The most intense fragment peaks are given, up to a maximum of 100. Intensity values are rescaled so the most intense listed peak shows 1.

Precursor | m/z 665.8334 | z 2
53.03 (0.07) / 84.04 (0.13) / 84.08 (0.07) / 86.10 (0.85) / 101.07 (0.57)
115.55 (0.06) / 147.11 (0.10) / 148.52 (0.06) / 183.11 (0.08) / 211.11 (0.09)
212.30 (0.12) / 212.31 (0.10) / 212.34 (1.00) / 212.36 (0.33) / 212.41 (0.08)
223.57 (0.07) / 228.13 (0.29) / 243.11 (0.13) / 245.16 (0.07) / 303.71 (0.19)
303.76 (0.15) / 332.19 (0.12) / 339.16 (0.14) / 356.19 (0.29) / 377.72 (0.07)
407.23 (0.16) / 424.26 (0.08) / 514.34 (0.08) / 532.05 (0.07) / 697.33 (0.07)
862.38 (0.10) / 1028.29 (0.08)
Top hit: LNQIDTDAQNAK (90%)
Modified residues: none; Monoisotopic mass: 1329.6525 Da; Precursor mass error: -0.2 ppm; Bonds covered: 5 of 11; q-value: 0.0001; Measured neutral mass: 1329.652 Da
Explained peaks: 147.11 y_1; 332.19 y_3; 862.38 y_8; 228.13 b_2; 356.19 b_3; 211.11 b_2-NH3; 339.16 b_3-NH3; 84.04 immonium Q-NH3; 84.08 immonium K-NH3; 86.10 immonium L/I; 101.07 immonium Q

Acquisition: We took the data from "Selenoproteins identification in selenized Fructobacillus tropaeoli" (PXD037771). In terms of species, the sample is from Fructobacillus tropaeoli. Experimental condition: strain: CRL 2034; material: cell-free extract; medium: MRSf; time: 24 h growth; extract: size-exclusion chromatography selenium peak fraction, trypsin digest. Cleaved with trypsin. Acquisition: HCD on Q Exactive HF.